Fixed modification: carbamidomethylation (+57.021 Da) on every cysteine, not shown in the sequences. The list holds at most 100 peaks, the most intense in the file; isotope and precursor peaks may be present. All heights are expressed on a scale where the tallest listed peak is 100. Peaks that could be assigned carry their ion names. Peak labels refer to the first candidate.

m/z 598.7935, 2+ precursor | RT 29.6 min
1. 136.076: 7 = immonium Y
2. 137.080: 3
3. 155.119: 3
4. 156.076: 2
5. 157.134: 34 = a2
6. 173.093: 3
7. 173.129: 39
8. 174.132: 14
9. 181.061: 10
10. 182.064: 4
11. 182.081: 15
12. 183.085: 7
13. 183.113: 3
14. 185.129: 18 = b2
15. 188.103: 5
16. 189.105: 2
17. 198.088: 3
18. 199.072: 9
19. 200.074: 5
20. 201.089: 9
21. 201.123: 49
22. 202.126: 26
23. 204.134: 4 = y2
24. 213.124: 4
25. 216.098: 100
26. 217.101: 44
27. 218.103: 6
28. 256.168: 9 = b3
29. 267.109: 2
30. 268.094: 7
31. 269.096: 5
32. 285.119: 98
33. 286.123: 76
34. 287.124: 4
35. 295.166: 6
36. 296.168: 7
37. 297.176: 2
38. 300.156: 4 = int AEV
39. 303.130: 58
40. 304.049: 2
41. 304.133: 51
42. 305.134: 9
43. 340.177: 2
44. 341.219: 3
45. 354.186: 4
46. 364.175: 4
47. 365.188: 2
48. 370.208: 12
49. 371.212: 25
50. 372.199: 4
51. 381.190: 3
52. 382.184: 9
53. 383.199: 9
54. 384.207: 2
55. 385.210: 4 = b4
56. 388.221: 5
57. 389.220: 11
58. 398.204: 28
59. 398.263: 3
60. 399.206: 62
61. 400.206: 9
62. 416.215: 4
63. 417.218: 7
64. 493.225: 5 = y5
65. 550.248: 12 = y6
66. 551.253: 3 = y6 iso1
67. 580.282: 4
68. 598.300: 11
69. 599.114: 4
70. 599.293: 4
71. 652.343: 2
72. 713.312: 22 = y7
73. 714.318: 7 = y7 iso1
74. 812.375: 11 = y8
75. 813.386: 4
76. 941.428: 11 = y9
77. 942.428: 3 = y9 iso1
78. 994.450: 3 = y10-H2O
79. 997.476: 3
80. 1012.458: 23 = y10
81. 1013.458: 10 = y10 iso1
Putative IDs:
  AIAEVYGSSDGK	0.99
Chemical formula: C51H81N13O20
Calculated monoisotopic mass: 1195.5721 Da
Share of listed intensity explained: 17%
Cleavages seen: 7 of 11
Protein match: Catalase-peroxidase (katG, Q2TW34)
Protein positions: 717-728
Protein's organism: Aspergillus oryzae
Precursor neutral mass: 1195.572 Da
Order taken from the database: A1-I2, S8-D10, G11-K12

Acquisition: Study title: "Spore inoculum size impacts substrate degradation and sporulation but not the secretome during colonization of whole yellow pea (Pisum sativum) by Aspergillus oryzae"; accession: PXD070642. Species in the dataset: Lathyrus oleraceus and Aspergillus oryzae RIB40. Sample details: material: aqueous extract of colonized pea; time: 7 days; medium: whole yellow pea (solid-state fermentation). Digestion of the proteins employed trypsin. The experiment used Orbitrap Exploris 480 as its mass spectrometer.